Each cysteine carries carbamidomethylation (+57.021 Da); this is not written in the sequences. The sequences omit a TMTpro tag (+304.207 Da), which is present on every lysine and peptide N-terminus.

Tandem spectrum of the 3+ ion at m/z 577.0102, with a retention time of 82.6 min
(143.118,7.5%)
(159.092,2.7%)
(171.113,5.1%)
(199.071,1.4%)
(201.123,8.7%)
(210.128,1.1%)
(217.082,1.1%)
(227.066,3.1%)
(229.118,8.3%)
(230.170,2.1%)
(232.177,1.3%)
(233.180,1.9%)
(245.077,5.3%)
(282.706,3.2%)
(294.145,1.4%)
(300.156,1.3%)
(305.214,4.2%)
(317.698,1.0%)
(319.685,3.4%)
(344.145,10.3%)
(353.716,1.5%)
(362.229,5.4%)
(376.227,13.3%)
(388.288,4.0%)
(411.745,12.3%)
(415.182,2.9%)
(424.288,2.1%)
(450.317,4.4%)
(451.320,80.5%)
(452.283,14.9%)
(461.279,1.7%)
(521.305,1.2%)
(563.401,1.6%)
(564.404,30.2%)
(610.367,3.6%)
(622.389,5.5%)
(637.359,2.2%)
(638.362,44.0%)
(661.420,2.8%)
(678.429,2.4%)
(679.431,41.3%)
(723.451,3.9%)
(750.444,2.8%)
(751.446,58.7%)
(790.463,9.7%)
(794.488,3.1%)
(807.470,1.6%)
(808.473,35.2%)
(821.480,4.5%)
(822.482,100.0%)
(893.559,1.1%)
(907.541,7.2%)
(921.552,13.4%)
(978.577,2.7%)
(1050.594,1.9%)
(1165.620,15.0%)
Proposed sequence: FWLAVEDLK [99%]
Modifications: only the fixed ones | Elemental formula: C71[13C]14H131N13[15N]4O20 | Calculated monoisotopic mass: 1728.0107 Da | Error: -1.1 ppm | Backbone bonds with an ion: 8 of 8 | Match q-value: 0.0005 | Protein's organism: Mus musculus | Observed mass: 1728.009 Da | Stretches of unproven order: none
Ion assignments:
y1	451.320
y2	564.404
y2 2+	282.706
y3	679.431
y4	808.473
y5	907.541
y6	978.577
b1	452.283
b2	638.362
b3	751.446
b4	822.482
b5	921.552
b6	1050.594
b7	1165.620
y3-H2O	661.420
y4-H2O	790.463
a1	424.288
a2	610.367
a3	723.451
a4	794.488
a5	893.559
int(AV-CO)	143.118
int(AV)	171.113
int(VE-CO)	201.123
int(ED-CO)	217.082
int(ED-H2O)	227.066
int(VE)	229.118
int(ED)	245.077
int(AVE)	300.156
int(VED)	344.145
int(AVED)	415.182
imm W	159.092
tag ion	305.214

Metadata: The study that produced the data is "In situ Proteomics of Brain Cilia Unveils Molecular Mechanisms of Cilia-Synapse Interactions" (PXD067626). Sampled organism(s): Mus musculus. Conditions of this sample: extract: streptavidin-enriched biotinylated proteins; fraction: fraction 9. Proteolysis: trypsin. These are HCD spectra.